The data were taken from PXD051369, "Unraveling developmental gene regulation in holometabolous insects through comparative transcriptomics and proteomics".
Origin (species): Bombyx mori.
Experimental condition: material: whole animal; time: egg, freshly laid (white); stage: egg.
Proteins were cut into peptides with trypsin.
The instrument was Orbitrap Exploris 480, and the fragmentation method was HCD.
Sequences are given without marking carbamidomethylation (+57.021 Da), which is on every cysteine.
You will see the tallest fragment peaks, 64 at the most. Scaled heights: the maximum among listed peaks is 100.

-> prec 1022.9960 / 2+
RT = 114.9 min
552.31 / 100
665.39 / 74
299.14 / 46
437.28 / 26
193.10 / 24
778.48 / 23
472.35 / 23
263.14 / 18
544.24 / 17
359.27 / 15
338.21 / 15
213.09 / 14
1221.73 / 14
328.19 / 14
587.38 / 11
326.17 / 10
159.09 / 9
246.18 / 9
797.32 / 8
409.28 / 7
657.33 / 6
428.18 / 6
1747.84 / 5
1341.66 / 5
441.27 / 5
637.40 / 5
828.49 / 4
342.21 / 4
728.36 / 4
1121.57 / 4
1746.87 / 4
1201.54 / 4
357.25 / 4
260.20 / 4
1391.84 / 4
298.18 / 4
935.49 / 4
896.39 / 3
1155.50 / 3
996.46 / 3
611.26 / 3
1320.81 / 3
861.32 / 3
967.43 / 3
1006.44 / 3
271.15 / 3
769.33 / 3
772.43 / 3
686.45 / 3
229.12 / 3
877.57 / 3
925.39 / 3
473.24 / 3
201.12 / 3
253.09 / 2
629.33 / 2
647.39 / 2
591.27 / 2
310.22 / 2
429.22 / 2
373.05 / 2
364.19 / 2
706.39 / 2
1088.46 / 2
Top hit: no reliable match
Neutral mass: 2043.977 Da